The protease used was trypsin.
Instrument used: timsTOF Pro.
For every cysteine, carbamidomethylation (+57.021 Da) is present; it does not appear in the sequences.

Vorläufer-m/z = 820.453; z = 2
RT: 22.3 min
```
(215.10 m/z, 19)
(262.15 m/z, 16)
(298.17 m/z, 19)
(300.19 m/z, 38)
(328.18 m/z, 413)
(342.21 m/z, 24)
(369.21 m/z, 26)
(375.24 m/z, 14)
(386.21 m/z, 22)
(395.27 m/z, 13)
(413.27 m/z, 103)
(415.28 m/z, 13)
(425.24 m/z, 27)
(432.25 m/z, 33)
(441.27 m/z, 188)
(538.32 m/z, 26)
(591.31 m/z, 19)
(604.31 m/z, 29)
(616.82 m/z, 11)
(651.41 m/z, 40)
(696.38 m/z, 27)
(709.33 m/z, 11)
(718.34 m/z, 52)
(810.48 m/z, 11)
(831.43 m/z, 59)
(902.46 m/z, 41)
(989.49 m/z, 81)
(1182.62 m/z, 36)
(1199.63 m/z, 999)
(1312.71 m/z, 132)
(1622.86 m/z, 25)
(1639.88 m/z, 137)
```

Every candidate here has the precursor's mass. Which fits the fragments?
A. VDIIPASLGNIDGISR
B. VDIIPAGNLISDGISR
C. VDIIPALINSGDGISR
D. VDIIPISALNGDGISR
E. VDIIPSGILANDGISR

Option D.

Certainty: very high
Fragment annotation: 1199.63 y12; 328.18 b3; 441.27 b4; 1312.71 y13; 413.27 a4; 989.49 y10; 831.43 y8; 718.34 y7; 902.46 y9; 651.41 b6; 300.19 a3; 1182.62 y12-NH3; 432.25 y4; 604.31 y6; 369.21 int. PISA; 538.32 b5; 298.17 int. PIS; 215.10 b2; 591.31 y12-H2O++; 262.15 y2; 375.24 y3